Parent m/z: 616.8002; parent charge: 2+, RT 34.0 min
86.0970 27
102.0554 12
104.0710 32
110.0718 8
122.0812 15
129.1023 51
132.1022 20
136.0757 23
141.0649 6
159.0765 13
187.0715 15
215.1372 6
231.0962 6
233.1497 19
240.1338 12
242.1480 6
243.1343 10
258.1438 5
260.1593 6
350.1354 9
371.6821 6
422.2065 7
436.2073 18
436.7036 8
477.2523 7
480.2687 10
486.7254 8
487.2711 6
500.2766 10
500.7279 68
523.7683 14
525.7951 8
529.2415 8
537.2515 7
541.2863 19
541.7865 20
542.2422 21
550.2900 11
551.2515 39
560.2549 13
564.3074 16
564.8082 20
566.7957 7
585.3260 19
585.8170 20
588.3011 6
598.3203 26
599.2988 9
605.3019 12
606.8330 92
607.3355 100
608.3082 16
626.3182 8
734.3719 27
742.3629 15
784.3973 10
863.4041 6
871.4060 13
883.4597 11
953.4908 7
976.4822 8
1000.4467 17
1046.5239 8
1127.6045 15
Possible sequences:
* GEYVRHEETL [secure]
Modifications: none
Molecular formula: C53H81N15O19
Precursor mass error: +2.1 ppm
Share of listed intensity explained: 37%
Bonds covered: 8 of 9
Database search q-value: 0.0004
Ions assigned:
m/z 132.1022: y1+
m/z 233.1497: y2+
m/z 784.3973: y6+
m/z 883.4597: y7+
m/z 1046.5239: y8+
m/z 523.7683: y8++
m/z 187.0715: b2+
m/z 350.1354: b3+
m/z 605.3019: b5+
m/z 742.3629: b6+
m/z 371.6821: b6++
m/z 871.4060: b7+
m/z 436.2073: b7++
m/z 1000.4467: b8+
m/z 500.7279: b8++
m/z 551.2515: b9++
m/z 215.1372: y2-H2O+
m/z 542.2422: b9-H2O++
m/z 159.0765: a2+
m/z 86.0970: Imm-L/I
m/z 102.0554: Imm-E
m/z 110.0718: Imm-H
m/z 136.0757: Imm-Y

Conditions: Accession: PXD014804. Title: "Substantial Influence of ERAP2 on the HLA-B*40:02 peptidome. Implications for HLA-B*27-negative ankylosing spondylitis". Sample origin: Homo sapiens. Measurement was carried out with no protease digestion. Acquisition: HCD on Q Exactive.